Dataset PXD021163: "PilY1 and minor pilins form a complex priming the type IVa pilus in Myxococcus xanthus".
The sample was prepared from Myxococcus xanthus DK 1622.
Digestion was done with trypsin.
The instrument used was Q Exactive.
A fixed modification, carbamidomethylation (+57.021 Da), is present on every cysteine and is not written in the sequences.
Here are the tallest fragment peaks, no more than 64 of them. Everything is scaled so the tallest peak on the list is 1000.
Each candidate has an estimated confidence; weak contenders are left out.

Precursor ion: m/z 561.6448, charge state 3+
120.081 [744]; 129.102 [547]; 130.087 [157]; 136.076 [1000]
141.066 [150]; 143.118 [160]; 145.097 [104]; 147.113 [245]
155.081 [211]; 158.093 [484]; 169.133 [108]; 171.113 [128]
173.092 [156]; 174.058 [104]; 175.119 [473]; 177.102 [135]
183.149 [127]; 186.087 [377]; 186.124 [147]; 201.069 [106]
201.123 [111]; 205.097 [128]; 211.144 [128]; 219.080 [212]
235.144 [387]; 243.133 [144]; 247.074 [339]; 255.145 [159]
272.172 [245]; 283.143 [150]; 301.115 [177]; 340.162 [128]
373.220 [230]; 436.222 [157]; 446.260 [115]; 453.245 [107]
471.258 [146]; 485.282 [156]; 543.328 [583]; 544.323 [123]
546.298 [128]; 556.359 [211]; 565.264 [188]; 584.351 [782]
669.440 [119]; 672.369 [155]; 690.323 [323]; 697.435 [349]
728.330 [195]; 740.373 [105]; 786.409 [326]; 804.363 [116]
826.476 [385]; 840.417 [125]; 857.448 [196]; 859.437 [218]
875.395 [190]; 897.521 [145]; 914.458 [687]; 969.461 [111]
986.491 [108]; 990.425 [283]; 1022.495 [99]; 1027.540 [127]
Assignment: RLGASVLEANEGLTPR, 99%
Calculated monoisotopic mass: 1681.9111 Da
Error: +0.9 ppm
Bond coverage: 10 of 15
Organism: Myxococcus xanthus
Annotation:
y1: 175.119
y2: 272.172
y3: 373.220
y5: 543.328
y6: 672.369
y7: 786.409
y8: 857.448
y9: 986.491
b5: 485.282
b6: 584.351
b7: 697.435
b8: 826.476
b9: 897.521
y1-NH3: 158.093
y2-NH3: 255.145
y4-NH3++: 235.144
y8-NH3: 840.417
y9-NH3: 969.461
a6: 556.359
a7: 669.440
int. NEG: 301.115
Looks chimeric with: MDFYESMAK, charge 2, m/z 561.24; its peaks: y1 147.113, b2 247.074, y4 436.222, y5 565.264, y6 728.330, y7 875.395, y8 990.425